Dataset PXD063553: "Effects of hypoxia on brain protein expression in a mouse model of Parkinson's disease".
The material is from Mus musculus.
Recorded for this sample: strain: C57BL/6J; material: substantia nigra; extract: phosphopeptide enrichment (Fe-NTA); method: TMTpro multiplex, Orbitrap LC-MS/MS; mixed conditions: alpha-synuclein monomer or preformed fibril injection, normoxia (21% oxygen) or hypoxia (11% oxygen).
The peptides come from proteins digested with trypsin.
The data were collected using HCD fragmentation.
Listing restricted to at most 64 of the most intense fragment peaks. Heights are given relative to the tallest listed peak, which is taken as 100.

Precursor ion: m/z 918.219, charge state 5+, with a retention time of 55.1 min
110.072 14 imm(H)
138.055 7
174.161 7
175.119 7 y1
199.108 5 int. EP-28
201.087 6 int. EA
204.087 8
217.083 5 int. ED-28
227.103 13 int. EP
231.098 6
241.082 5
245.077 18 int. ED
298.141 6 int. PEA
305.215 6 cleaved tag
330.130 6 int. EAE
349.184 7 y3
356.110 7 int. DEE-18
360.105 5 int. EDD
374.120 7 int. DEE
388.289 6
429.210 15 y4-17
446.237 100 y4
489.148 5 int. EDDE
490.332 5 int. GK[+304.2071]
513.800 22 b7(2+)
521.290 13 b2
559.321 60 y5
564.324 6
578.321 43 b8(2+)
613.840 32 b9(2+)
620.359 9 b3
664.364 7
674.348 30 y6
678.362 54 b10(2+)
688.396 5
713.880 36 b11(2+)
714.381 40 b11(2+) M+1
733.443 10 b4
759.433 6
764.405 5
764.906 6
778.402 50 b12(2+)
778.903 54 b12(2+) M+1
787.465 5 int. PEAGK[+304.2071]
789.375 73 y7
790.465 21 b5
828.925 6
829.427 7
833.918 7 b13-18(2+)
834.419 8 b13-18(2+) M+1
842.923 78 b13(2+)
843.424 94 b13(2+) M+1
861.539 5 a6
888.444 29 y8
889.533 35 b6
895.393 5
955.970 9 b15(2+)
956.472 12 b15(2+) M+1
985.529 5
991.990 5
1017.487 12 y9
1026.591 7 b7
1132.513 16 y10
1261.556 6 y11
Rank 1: [+304.2071]-TDVLGVHEAEAEEPEAGK[+304.2071]S[+79.9663]EAEDDEEDEVDDLPSSR
Match confidence: 99%
Chemical formula: C174[13C]14H295N44[15N]4O82P; Calculated monoisotopic mass: 4586.0478 Da; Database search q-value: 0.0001; Observed mass: 4586.059 Da